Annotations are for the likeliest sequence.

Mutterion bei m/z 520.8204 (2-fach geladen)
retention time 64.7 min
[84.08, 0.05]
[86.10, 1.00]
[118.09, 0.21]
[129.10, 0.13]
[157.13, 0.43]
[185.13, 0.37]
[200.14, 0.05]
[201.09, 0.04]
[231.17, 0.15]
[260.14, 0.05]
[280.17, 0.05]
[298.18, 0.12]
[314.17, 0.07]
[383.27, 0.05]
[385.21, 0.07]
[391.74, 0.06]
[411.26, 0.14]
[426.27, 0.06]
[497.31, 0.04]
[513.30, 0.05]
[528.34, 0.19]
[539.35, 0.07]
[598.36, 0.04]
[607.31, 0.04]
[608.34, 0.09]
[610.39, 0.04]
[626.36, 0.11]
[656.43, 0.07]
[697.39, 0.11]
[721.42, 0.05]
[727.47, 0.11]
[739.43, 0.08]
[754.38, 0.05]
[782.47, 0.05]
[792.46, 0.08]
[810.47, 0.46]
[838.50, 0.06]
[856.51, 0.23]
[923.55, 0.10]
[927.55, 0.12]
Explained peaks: 118.09 -> y1, 231.17 -> y2, 528.34 -> y5, 656.43 -> y6, 727.47 -> y7, 856.51 -> y8, 927.55 -> y9, 185.13 -> b2, 314.17 -> b3, 385.21 -> b4, 513.30 -> b5, 697.39 -> b7, 810.47 -> b8, 923.55 -> b9, 838.50 -> y8-H2O, 792.46 -> b8-H2O, 157.13 -> a2, 782.47 -> a8, 200.14 -> int AK, 201.09 -> int AE, 280.17 -> int PSL-H2O, 298.18 -> int PSL, 411.26 -> int PSLL, 426.27 -> int KPSL, 84.08 -> K-NH3 immonium, 86.10 -> L/I immonium
Best match: LAEAKPSLLV 99%
Molecular formula: C48H85N11O14
Species: Arabidopsis thaliana
Cleavage: one end was not made by the enzyme
Order taken from the database: P6-S7

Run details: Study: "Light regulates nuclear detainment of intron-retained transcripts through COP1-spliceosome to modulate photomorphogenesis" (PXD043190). The material is from Arabidopsis thaliana. The sample: genotype: DCS2 overexpression (YFP tag); treatment: immunoprecipitation bait DCS2 (YFP tag). Proteolytic enzyme: trypsin. The measurements used Orbitrap Fusion as the mass spectrometer and HCD for fragmentation.